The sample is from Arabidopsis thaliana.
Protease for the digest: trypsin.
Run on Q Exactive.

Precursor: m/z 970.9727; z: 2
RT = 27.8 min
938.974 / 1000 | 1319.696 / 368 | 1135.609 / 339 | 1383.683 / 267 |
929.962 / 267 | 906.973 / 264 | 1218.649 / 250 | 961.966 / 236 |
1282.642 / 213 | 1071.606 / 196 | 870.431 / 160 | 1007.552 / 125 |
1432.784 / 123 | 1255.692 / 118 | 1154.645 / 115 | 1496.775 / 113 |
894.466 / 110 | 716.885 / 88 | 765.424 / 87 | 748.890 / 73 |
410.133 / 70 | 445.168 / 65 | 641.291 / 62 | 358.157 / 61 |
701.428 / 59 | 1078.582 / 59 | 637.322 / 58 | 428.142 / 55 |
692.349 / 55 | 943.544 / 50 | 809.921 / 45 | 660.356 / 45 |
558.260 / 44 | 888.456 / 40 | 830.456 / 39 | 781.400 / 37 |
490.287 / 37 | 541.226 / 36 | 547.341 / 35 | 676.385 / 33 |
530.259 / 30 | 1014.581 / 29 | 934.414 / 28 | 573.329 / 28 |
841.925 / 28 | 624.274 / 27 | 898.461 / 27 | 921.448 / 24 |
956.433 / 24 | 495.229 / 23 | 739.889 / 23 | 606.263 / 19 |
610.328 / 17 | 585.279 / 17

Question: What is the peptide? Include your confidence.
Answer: SNGGELTM(+15.99)GAIEKM(+15.99)ELTK 0.99

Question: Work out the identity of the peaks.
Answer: b5-17 428.142 | b5 445.168 | y4 490.287 | a6 530.259 | b6-17 541.226 | b6 558.260 | y5-64 573.329 | y5 637.322 | b7-18 641.291 | y12(2+) 692.349 | y13-18(2+) 739.889 | y13(2+) 748.890 | y6 765.424 | y15-64(2+) 809.921 | y15(2+) 841.925 | y16(2+) 870.431 | y7 894.466 | p-64(2+) 938.974 | y8-64 943.544 | p-18(2+) 961.966 | y8 1007.552 | y9-64 1014.581 | y10-64 1071.606 | y9 1078.582 | y10 1135.609 | y11-64 1218.649 | y11 1282.642 | y12-64 1319.696 | y12 1383.683 | y13-64 1432.784 | y13 1496.775